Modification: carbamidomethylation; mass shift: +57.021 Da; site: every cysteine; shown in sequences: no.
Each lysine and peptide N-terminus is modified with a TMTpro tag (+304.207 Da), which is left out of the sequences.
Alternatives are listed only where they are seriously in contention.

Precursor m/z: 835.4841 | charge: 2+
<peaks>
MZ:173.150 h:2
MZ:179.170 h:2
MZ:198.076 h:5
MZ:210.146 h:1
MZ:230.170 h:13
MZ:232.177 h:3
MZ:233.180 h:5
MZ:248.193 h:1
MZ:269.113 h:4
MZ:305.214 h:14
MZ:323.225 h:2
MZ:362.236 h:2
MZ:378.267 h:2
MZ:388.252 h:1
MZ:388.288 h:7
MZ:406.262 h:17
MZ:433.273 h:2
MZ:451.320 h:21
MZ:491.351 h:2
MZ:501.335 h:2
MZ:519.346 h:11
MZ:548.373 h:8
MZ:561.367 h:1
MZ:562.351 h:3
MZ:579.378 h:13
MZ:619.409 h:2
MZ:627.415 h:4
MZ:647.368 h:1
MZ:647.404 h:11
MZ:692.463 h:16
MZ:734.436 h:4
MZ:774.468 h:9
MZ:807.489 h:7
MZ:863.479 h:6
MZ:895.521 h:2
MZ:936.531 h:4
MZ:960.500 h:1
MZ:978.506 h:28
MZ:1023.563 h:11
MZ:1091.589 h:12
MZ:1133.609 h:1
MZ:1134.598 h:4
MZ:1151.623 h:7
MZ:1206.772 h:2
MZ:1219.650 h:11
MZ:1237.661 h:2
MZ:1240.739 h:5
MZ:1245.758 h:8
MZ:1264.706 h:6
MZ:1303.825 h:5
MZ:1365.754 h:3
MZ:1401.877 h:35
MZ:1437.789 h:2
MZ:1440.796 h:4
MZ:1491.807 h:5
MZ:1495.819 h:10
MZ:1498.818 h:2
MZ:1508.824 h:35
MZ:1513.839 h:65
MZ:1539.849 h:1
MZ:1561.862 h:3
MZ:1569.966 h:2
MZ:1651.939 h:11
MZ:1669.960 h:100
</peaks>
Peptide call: TIQSEDIQK [99%]
Chemical formula: C60[13C]14H126N14[15N]4O24; Calculated mass: 1668.9543 Da; Bond coverage: 8 of 8; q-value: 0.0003; Species: Python bivittatus; Neutral mass: 1668.954 Da; Stretches of unproven order: none
Fragment assignments: 305.21 = cleaved tag; 378.27 = a1; 406.26 = b1; 451.32 = y1; 491.35 = a2; 501.34 = b2-H2O; 519.35 = b2; 561.37 = y2-H2O; 562.35 = y2-NH3; 579.38 = y2; 619.41 = a3; 647.40 = b3; 692.46 = y3; 734.44 = b4; 807.49 = y4; 863.48 = b5; 936.53 = y5; 960.50 = b6-H2O; 978.51 = b6; 1023.56 = y6; 1091.59 = b7; 1133.61 = y7-H2O; 1134.60 = y7-NH3; 1151.62 = y7; 1219.65 = b8; 1264.71 = y8; 1669.96 = precursor

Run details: The sample under study is from Python bivittatus. Conditions of this sample: material: heart ventricle tissue; mixed: pooled feeding timepoints (TMT multiplex). Digestion was done with trypsin. The peptides were measured on Q Exactive HF-X. Where isotope peaks gave a fragment's charge, it was converted to its singly charged m/z.